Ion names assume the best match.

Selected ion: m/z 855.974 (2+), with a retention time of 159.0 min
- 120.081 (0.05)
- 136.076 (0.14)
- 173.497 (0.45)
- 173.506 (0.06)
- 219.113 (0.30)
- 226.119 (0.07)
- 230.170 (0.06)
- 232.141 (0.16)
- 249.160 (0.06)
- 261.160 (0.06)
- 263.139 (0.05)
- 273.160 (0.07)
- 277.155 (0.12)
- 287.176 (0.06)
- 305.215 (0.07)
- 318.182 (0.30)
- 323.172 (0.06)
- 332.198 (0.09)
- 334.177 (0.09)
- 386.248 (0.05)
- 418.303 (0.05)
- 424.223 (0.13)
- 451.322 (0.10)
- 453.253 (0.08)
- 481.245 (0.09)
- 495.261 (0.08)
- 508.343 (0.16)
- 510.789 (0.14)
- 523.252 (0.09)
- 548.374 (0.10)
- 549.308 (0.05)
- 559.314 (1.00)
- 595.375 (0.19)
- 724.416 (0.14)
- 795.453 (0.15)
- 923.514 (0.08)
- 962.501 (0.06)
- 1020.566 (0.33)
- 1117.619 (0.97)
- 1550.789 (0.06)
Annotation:
451.322 y1
508.343 y2
595.375 y3
724.416 y4
795.453 y5
923.514 y6
1020.566 y7
510.789 y7 2+
1117.619 y8
559.314 y8 2+
219.113 b2
318.182 b3
481.245 b4
453.253 y6-H2O 2+
226.119 int. PQ
249.160 int. YL-CO
263.139 int. VY
277.155 int. YL
323.172 int. PPQ
334.177 int. AVY
523.252 int. PPQAE
120.081 immonium F
136.076 immonium Y
305.215 tag ion
Sequence: FAVYLPPQAESGK[TMTpro], 99%
Modified residues: a TMTpro tag on K13
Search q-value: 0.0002
Taxon: Mus musculus
Order not shown by the fragments: F1-A2

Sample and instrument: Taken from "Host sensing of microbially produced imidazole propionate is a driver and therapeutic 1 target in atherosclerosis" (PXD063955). The sample was obtained from Mus musculus. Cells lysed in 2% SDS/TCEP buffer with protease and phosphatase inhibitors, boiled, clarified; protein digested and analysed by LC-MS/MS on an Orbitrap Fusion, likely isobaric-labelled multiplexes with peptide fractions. Proteins were proteolysed with trypsin. Instrument used: Orbitrap Fusion. Fragmentation used: HCD.